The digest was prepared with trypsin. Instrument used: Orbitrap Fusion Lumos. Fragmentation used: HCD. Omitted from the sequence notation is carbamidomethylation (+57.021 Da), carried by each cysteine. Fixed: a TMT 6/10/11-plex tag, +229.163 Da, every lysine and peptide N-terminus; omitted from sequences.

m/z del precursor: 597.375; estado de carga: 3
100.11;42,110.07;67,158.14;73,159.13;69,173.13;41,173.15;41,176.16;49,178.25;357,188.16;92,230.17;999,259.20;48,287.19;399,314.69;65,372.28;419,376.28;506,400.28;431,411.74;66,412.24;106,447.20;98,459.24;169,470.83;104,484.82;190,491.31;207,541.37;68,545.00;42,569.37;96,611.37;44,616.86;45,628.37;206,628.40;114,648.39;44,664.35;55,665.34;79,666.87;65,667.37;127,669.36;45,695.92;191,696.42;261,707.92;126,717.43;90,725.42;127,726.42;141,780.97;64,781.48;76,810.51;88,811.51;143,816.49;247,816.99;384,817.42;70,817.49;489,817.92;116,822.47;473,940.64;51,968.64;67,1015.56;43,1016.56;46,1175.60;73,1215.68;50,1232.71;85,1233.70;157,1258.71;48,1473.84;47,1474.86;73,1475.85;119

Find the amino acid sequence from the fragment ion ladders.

The precursor sits at m/z 597.375 with charge 3+, so the neutral mass is 1789.103 Da.

y series, C-terminal end first, starting from the mass of water plus a proton (19.018):
y1 376.28: +357.26 = K(+229.16)
y2 491.31: +115.03 = D
y3 628.37: +137.06 = H
y4 725.42: +97.05 = P
y5 822.47: +97.05 = P
From the last y ion up to MH+: 967.64 = a gap, left open

Reading the b ions from the N-terminus, with a proton (1.007) as the start:
b1 287.19: +286.18 = G with the terminal +229.16
b2 400.28: +113.09 = L/I
b? 611.37: +211.09 = tentatively N + P, order unknown
b? 968.64: +357.27 = K(+229.16)

Reading, N- to C-terminus: GL{211.09}KPPHDK (unresolved stretches are given as masses). L = Leu or Ile.

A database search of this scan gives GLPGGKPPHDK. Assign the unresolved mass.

211.09 Da is PGG, whose residues add up to 211.096.
Its calculated mass is 1789.082 Da, and the precursor gives 1789.103.

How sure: confident
Fragment ions: 110.07 is Imm-H, 230.17 is whole tag, 259.20 is a1, 287.19 is b1, 314.69 is y3^2, 372.28 is a2, 376.28 is y1, 400.28 is b2, 411.74 is y5^2, 447.20 is internal PPHD, 484.82 is b6^2, 491.31 is y2, 569.37 is internal PGGK, 611.37 is b5, 628.37 is y3, 695.92 is y9^2, 696.42 is y9^2 13C, 707.92 is b10^2, 725.42 is y4, 822.47 is y5, 940.64 is a6, 968.64 is b6